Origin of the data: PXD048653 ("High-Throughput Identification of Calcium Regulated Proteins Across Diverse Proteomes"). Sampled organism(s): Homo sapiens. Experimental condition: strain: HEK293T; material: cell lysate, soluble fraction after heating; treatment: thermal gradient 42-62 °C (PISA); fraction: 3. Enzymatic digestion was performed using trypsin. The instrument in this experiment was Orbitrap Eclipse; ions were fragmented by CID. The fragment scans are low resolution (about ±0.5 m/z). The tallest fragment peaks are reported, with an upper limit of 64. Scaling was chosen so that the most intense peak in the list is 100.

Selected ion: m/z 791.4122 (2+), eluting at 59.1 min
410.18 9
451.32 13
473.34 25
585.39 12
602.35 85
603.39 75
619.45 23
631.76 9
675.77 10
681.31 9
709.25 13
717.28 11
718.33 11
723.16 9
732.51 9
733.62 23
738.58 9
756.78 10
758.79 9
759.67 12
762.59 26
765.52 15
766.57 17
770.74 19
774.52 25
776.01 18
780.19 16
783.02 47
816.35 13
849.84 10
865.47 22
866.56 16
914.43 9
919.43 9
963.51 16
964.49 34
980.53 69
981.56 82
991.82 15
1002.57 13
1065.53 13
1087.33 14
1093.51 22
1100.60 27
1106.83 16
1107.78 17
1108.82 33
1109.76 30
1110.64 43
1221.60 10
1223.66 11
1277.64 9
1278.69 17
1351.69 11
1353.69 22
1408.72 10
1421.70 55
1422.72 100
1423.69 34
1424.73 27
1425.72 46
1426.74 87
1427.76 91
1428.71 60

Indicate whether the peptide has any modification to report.
Yes, a TMTpro tag on the N-terminus.

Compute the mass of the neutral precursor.
1580.810 Da = 2 × (m/z − 1.00728).

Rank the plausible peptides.
(tmtpro)-GQEFVDEIQGR (99%)

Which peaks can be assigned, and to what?
y5 = 602.35, b6 = 980.53, y4 or b2-NH3 = 473.34, b3 = 619.45, b5 = 865.47, b4 = 766.57, y8 = 963.51, y7 = 816.35, y6 = 717.28

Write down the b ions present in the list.
b3, b4, b5 and b6.

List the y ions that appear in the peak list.
y5, y6, y7 and y8.

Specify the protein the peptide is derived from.
Baculoviral IAP repeat-containing protein 2 (BIRC2, Q13490), residues 341 to 351.

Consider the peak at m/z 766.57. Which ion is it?
That's b4 at m/z 766.57, in other words the first 4 residues (GQEF), charge 1+.